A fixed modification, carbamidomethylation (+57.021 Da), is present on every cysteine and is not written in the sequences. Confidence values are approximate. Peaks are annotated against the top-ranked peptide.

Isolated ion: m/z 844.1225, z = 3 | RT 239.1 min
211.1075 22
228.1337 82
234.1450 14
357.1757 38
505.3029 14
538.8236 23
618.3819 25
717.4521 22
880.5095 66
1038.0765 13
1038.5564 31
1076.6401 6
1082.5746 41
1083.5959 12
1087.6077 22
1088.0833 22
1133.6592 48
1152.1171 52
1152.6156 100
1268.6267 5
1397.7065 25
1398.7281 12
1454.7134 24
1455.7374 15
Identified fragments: 234.1450 y2 +SK, 505.3029 y5 +SAI, 618.3819 y6 +I, 717.4521 y7 +V, 880.5095 y8 +Y, 1076.6401 y10 +PV, 538.8236 y10++, 1133.6592 y11 +G, 1038.0765 y18++, 1087.6077 y19++ +V, 1152.1171 y20++ +E, 228.1337 b2 +VQ, 357.1757 b3 +E, 1082.5746 b9, 1397.7065 b11 +WE, 1454.7134 b12 +G, 211.1075 b2-NH3, 1152.6156 y20++ isotope
Candidate peptides:
1. VQEVIDRLEWEGPVYVISAISK, almost certain
Formula: C116H184N28O35; Monoisotopic mass: 2529.3479 Da; Mass error: -0.9 ppm; Explained intensity: 87%; Backbone bonds with an ion: 11 of 21; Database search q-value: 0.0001; Source protein: GTPase Obg (obg, Q88Q08); Protein positions: 297-318; Taxon: Pseudomonas putida; Measured neutral mass: 2529.346 Da; Stretches of unproven order: V1-Q2, I5-E9, W10-E11, P13-V14, S18-I20, S21-K22

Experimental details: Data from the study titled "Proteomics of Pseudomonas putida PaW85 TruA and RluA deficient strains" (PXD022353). The sample was prepared from Pseudomonas putida KT2440. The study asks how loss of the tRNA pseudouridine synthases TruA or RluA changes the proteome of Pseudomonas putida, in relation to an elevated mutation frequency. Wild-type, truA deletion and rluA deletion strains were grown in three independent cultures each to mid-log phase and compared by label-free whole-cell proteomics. Conditions of this sample: strain: PaW85 (KT2440 isogenic); material: whole cells; genotype: truA deletion; medium: M9 glucose + casamino acids; time: mid-log phase. Protease for the digest: trypsin. Data were collected on LTQ Orbitrap XL.